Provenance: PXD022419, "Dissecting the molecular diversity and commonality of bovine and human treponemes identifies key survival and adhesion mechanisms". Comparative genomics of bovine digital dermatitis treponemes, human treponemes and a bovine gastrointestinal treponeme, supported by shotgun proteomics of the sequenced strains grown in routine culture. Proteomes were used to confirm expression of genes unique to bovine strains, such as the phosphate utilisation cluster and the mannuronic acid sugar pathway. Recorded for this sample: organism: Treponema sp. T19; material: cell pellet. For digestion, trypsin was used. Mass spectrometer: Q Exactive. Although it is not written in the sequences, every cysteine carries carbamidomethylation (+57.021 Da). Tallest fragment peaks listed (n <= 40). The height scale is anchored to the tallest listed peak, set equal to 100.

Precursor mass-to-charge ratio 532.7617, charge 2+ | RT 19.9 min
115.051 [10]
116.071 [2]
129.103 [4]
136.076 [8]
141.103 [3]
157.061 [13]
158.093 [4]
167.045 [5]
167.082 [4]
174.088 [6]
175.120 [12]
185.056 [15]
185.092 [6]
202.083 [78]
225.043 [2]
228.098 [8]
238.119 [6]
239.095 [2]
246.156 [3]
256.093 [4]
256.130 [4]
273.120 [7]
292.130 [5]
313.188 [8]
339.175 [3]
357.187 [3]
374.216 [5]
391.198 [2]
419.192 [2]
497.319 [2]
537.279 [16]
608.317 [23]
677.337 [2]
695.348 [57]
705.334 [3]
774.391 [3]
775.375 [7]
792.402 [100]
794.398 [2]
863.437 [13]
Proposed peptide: SNAPSAYQAR (prob. 0.99)
Modified residues: none
Chemical formula: C44H69N15O16
Calculated mass: 1063.5047 Da
Mass error: +3.9 ppm
Intensity explained: 86%
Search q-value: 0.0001
Residues the ladder does not order: S1-N2
Fragment assignments: 175.120: y1, 246.156: y2, 374.216: y3, 537.279: y4, 608.317: y5, 695.348: y6, 792.402: y7, 863.437: y8, 202.083: b2, 273.120: b3, 158.093: y1-NH3, 357.187: y3-NH3, 677.337: y6-H2O, 339.175: y6-H2O++, 774.391: y7-H2O, 775.375: y7-NH3, 185.056: b2-NH3, 256.093: b3-NH3, 174.088: a2, 167.082: internal-PS-H2O, 185.092: internal-PS, 238.119: internal-APS-H2O, 256.130: internal-APS, 292.130: internal-YQ, 419.192: internal-PSAY, 136.076: imm. Y